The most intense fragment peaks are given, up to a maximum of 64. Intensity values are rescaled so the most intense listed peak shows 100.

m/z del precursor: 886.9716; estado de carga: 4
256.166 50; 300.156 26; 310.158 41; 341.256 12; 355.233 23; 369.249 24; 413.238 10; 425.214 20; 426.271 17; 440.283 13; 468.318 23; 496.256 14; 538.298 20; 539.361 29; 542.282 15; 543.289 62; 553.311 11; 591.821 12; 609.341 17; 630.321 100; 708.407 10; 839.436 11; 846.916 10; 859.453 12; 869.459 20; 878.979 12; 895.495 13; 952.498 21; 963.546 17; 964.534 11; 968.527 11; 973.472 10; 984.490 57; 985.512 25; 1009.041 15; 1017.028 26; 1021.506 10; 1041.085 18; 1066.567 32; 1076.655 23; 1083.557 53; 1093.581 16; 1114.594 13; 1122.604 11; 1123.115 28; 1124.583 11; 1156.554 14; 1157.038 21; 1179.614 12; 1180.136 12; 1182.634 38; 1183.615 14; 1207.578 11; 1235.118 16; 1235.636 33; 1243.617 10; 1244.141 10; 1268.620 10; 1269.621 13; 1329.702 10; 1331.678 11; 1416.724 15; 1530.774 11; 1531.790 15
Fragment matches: y5 (543.289); y6 (630.321); y7 (984.490); y8 (1083.557); y8++ (542.282); y9 (1182.634); y9++ (591.821); y10 (1329.702); y11 (1416.724); y12 (1530.774); y14++ (878.979); y21++ (1235.118); b3 (256.166); b4 (369.249); b5 (468.318); b6 (539.361); b11 (963.546); b12 (1076.655); a4 (341.256); int(ALVA) (355.233); int(PAGAQ) (425.214); int(PAGAQL) (538.298); y12 iso1 (1531.790)
Best match: ALALVAPAGAQLPEAENTALLNSFVVK[+226.0776]SPAEAR
Probability correct: 0.40
Lower-ranked matches: other (0.60)
Neutral mass: 3543.857 Da

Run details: The sample analysed here came from Myxococcus xanthus. Cells with biotin 100 µM and cephalexin 35 µg/ml for 4 h; RIPA lysis, streptavidin bead enrichment, on-bead trypsin digest, C18 desalting; nanoLC C18 40 min gradient, Orbitrap Exploris 480, data-dependent acquisition. Proteins were cut into peptides with trypsin. Acquisition: HCD on Orbitrap Exploris 480.